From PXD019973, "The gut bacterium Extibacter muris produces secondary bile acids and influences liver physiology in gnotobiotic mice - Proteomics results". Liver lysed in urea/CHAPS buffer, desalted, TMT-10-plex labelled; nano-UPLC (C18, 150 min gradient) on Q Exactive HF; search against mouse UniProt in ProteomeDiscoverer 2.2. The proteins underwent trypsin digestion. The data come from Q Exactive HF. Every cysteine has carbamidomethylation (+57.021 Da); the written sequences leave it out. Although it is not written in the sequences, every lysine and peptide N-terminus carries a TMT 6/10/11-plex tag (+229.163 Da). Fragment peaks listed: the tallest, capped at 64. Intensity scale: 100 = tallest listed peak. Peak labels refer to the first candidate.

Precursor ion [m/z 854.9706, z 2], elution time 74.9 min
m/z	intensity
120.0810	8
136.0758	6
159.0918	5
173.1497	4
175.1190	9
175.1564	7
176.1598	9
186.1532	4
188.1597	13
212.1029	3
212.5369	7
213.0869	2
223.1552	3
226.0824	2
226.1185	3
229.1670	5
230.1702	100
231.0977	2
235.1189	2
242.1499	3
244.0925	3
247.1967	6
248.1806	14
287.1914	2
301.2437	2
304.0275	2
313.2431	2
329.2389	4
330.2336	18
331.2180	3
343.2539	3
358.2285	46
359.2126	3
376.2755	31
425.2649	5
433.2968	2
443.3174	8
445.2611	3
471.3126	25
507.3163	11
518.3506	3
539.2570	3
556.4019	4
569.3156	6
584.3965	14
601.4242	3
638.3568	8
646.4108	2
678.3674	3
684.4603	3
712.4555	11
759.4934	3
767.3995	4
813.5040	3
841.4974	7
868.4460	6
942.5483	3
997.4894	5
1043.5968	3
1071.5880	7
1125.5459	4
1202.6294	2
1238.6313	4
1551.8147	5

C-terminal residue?
Residue: lysine (K).

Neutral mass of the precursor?
The expression (m/z − 1.00728) × 2 evaluates to 1707.927 Da.

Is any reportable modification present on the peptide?
No, none to report.

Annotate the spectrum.
376.2755 (y1), 507.3163 (y2), 638.3568 (y3), 767.3995 (y4), 868.4460 (y5), 997.4894 (y6), 1125.5459 (y7), 1238.6313 (y8), 358.2285 (b1), 471.3126 (b2), 584.3965 (b3), 712.4555 (b4), 841.4974 (b5), 942.5483 (b6), 1071.5880 (b7), 1202.6294 (b8), 330.2336 (a1), 443.3174 (a2), 556.4019 (a3), 684.4603 (a4), 813.5040 (a5), 1043.5968 (a7), 213.0869 (ET-18 internal), 231.0977 (ET internal), 242.1499 (LQ internal), 230.1702 (tag ion)

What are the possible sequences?
1) QLLQETEMMK - very strong

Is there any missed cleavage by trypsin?
No site was missed.